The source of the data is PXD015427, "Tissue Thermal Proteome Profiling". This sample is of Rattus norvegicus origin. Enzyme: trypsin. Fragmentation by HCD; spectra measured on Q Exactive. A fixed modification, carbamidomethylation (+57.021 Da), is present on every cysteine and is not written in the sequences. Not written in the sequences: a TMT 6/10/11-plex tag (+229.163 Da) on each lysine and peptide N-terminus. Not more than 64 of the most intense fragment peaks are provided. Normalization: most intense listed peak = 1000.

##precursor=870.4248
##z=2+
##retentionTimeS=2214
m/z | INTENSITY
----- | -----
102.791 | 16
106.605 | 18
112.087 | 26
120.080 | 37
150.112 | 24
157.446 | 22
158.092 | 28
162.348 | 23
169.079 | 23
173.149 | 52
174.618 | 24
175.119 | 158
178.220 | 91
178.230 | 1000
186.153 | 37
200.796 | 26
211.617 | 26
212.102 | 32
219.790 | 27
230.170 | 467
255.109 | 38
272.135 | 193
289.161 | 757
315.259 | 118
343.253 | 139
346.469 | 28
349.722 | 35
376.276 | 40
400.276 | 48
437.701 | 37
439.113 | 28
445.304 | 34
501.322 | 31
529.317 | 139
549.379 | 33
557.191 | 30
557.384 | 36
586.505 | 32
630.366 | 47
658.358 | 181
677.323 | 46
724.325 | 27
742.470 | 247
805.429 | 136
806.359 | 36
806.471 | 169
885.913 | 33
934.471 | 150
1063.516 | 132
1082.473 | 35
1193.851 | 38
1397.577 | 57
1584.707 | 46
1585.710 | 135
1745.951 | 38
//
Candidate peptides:
  LGEEFEETTADNR | 90%
Modifications: only the fixed ones; Elemental formula: C70[13C]4H115N18[15N]O29; Error: +7.9 ppm; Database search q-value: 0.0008; Protein's organism: Rattus norvegicus; Observed mass: 1738.835 Da
Peak annotations: 175.12 -> y1 | 289.16 -> y2 | 677.32 -> y6 | 806.36 -> y7 | 1082.47 -> y9 | 1397.58 -> y12 | 343.25 -> b1 | 400.28 -> b2 | 529.32 -> b3 | 658.36 -> b4 | 805.43 -> b5 | 934.47 -> b6 | 1063.52 -> b7 | 158.09 -> y1-NH3 | 272.14 -> y2-NH3 | 315.26 -> a1 | 501.32 -> a3 | 630.37 -> a4 | 112.09 -> immonium R-NH3 | 120.08 -> immonium F | 230.17 -> cleaved tag